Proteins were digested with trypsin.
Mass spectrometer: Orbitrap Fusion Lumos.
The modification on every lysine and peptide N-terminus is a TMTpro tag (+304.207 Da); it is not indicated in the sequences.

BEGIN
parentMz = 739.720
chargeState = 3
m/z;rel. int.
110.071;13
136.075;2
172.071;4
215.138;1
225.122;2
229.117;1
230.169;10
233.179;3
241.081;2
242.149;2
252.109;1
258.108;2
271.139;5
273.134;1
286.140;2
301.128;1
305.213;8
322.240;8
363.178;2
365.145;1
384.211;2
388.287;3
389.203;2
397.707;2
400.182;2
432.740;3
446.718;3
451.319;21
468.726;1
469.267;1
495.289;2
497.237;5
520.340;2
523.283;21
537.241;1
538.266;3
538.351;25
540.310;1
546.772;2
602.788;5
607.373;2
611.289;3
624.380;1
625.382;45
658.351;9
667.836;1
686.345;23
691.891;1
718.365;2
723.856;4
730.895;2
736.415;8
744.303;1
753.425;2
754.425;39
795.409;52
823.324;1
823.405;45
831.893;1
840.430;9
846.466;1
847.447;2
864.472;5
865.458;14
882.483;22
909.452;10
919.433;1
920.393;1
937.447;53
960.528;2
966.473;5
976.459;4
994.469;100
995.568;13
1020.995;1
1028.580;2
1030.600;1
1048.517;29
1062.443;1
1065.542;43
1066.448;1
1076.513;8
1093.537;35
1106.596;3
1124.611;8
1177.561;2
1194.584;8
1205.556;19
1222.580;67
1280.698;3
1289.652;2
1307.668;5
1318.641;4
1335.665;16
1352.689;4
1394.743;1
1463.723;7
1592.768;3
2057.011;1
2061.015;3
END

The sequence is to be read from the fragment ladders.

For the precursor at m/z 739.720 in charge state 3+, the neutral mass is 2216.138 Da.

y series, read from the C-terminus, beginning at water plus a proton (19.018):
y1 451.319: +432.301 = K(+304.21)
y2 538.351: +87.032 = S
y3 625.382: +87.031 = S
y4 754.425: +129.043 = E
y5 882.483: +128.058 = Q
y6 995.568: +113.085 = L/I
y7 1124.611: +129.043 = E
y? 1280.698: +156.087 = a gap that may be R, or G + V (this step gives no order)
y? 1394.743: +114.045 = N
Spacing between the final y ion and MH+: 822.40 = a stretch that the mass alone does not identify

b ions: N-terminus first, starting mass one proton (1.007):
b? 523.283: +522.276 = a gap that may be A + M(+15.99), or M + S, after taking off the terminal +304.21 (this step gives no order)
b? 686.345: +163.062 = Y
b? 823.405: +137.060 = H
b? 937.447: +114.042 = N
b? 994.469: +57.022 = G
b? 1093.537: +99.068 = V
b? 1222.580: +129.043 = E
b? 1335.665: +113.085 = L/I
b? 1463.723: +128.058 = Q
b? 1592.768: +129.045 = E
Final b -> MH+ less water: 606.37 = a stretch that the mass alone does not identify

From these steps alone: (522.276 Da)YHNGVELQESSK. L is written for L/I.

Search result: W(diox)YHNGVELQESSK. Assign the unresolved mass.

522.276 Da is (tmtpro)-W(diox), whose residues add up to 522.276.
Calculated mass 2216.136 Da; observed 2216.138 Da.

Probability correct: 90%
Peak assignments: 994.47 (b(5)+), 1222.58 (b(7)+), 937.45 (b(4)+), 795.41 (a(3)+), 823.41 (b(3)+), 625.38 (y(3)+), 1065.54 (a(6)+), 754.43 (y(4)+), 1093.54 (b(6)+), 538.35 (y(2)+), 686.35 (b(2)+), 882.48 (y(5)+), 451.32 (y(1)+), 523.28 (b(1)+), 1205.56 (b(7)-NH3+), 1335.67 (b(8)+), 865.46 (y(5)-NH3+), 995.57 (y(6)+), 110.07 (immonium H), 909.45 (a(4)+), 658.35 (a(2)+), 1124.61 (y(7)+), 305.21 (cleaved tag), 736.42 (y(4)-H2O+), 1194.58 (a(7)+), 1076.51 (b(6)-NH3+), 1463.72 (b(9)+), 1307.67 (a(8)+), 271.14 (internal NGV), 966.47 (a(5)+), 602.79 (b(7)-H2O++), 864.47 (y(5)-H2O+), 723.86 (b(9)-NH3++), 976.46 (b(5)-H2O+), 1318.64 (b(8)-NH3+), 172.07 (internal NG), 1592.77 (b(10)+), 1106.60 (y(7)-H2O+), 538.27 (b(6)-H2O++), 432.74 (y(5)-H2O++), 1280.70 (y(9)+), 400.18 (internal NGVE), 607.37 (y(3)-H2O+), 286.14 (internal GVE), 242.15 (internal LQ), 495.29 (a(1)+), 520.34 (y(2)-H2O+), 258.11 (internal QE), 136.08 (immonium Y), 273.13 (internal YH-CO), 1394.74 (y(10)+), 919.43 (b(4)-H2O+), 252.11 (internal HN), 229.12 (internal VE), 301.13 (internal YH), 831.89 (b(11)-NH3++)